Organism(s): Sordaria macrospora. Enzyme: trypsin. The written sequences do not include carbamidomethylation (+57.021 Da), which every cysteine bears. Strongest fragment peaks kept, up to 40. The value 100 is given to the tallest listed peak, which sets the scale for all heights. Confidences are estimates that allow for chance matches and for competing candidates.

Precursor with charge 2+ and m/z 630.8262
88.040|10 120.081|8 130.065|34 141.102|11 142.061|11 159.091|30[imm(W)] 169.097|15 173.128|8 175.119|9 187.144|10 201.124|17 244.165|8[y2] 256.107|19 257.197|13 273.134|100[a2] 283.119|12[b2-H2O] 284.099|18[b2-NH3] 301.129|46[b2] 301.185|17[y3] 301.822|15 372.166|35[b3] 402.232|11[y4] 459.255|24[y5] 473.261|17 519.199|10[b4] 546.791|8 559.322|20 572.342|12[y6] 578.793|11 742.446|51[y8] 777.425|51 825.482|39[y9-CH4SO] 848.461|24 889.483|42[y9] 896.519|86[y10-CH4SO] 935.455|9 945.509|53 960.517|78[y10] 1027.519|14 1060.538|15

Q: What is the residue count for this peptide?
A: The peptide is 12 residues long.

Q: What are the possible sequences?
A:
#1 NWAM(+15.99)IGLGTGPK | 0.99
Probable second peptide in the scan: LSDPAFAAEALR (2+, m/z 630.83): y1 175.119, b2 201.124, y5 559.322, y7 777.425, y8 848.461, y9 945.509, y10 1060.538